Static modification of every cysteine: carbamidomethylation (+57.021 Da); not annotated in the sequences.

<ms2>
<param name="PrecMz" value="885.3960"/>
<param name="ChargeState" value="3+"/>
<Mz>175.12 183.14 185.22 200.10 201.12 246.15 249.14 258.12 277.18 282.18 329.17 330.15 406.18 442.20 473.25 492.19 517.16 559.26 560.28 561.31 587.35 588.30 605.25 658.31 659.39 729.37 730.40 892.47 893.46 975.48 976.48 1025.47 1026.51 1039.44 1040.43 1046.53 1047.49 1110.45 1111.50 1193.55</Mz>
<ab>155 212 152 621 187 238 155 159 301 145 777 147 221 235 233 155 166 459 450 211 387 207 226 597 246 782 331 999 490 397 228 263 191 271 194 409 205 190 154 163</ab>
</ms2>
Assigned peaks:
492.19  y4-NH3
Call: MLNSEANSEEHWNAQWFAQAYK [tentative, 60%]
Neutral mass: 2653.166 Da

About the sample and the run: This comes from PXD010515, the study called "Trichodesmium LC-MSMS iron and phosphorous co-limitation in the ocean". The origin of the sample is Trichodesmium erythraeum IMS101. Recorded for this sample: strain: IMS101. Proteolysis was carried out with trypsin. The instrument used was Orbitrap Fusion. Expect fragment mass errors of up to 0.5 m/z.